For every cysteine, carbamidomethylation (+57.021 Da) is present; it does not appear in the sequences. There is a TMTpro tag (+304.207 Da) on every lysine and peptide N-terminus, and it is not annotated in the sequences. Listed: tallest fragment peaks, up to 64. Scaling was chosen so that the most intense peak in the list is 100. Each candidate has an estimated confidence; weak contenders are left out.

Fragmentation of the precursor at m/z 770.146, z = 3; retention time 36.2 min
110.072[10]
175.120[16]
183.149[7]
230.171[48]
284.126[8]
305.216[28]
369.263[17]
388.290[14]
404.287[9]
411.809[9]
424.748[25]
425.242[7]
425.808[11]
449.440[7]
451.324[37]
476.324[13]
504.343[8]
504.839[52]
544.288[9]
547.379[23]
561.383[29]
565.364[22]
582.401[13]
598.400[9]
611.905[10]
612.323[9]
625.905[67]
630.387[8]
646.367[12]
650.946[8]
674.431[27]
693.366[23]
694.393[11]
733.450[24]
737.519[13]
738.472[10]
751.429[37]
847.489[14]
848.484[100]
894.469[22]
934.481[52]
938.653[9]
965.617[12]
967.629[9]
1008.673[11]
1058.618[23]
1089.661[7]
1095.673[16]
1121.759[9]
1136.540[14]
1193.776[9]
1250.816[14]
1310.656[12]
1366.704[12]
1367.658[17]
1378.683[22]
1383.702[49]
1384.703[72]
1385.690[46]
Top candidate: KITGIEPLPGENK - 99%
Modified residues: only the fixed ones; Intensity explained: 44%; Bonds covered: 11 of 12; Protein's organism: Mus musculus
Assignments: 284.126 internal PGE | 305.216 whole tag | 369.263 b1 2+ | 424.748 y5 2+ | 425.808 b2 2+ | 451.324 y1 | 476.324 b3 2+ | 504.839 b4 2+ | 561.383 b5 2+ | 565.364 y2 | 625.905 b6 2+ | 674.431 b7 2+ | 737.519 b1 | 751.429 y4 | 848.484 y5 | 1008.673 b4 | 1058.618 y7 | 1121.759 b5 | 1250.816 b6

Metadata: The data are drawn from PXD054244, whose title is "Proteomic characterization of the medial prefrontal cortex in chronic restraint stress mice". The sample originates from Mus musculus. Conditions of this sample: material: medial prefrontal cortex. Digest: trypsin. Instrument of acquisition: Orbitrap Fusion Lumos.